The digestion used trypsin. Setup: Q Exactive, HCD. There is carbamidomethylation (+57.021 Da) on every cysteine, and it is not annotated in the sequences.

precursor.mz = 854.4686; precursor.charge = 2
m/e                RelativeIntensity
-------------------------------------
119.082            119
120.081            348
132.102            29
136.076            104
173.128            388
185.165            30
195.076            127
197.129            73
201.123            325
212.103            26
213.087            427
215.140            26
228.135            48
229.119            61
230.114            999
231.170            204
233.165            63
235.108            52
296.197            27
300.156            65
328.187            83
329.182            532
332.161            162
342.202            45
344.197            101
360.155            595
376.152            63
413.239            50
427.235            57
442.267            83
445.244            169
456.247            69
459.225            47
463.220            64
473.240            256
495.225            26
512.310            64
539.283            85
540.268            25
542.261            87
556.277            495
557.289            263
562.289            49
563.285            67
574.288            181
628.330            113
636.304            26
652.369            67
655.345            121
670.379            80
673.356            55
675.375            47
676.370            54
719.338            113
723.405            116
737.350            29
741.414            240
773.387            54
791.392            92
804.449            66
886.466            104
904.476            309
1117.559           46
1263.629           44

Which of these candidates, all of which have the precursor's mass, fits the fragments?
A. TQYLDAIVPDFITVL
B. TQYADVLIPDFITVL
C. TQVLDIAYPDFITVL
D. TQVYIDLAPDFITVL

TQVLDIAYPDFITVL, choice C. Matched fragment ions of the b and y series: 6 for A, 7 for B, 11 for C and 7 for D.

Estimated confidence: very high
What each peak is: {"imm(F)": 120.081, "y1": 132.102, "imm(Y)": 136.076, "internal-TV-CO": 173.128, "internal-IT-H2O": 197.129, "internal-TV": 201.123, "b2-H2O": 212.103, "b2-NH3": 213.087, "internal-IT": 215.140, "internal-QV": 228.135, "internal-LD": 229.119, "b2": 230.114, "y2": 231.170, "internal-AY": 235.108, "internal-DIA": 300.156, "internal-VLD": 328.187, "b3": 329.182, "internal-AYP": 332.161, "internal-LDI": 342.202, "internal-PDF": 360.155, "internal-YPD": 376.152, "internal-LDIA": 413.239, "b4": 442.267, "internal-IAYP": 445.244, "internal-QVLD": 456.247, "internal-DIAY": 463.220, "internal-PDFI": 473.240, "b5-H2O": 539.283, "b5-NH3": 540.268, "b5": 557.289, "internal-PDFIT": 574.288, "b6-H2O": 652.369, "b6": 670.379, "internal-PDFITV": 673.356, "b7-H2O": 723.405, "b7": 741.414, "y7": 804.449, "b8-H2O": 886.466, "b8": 904.476, "b11": 1263.629}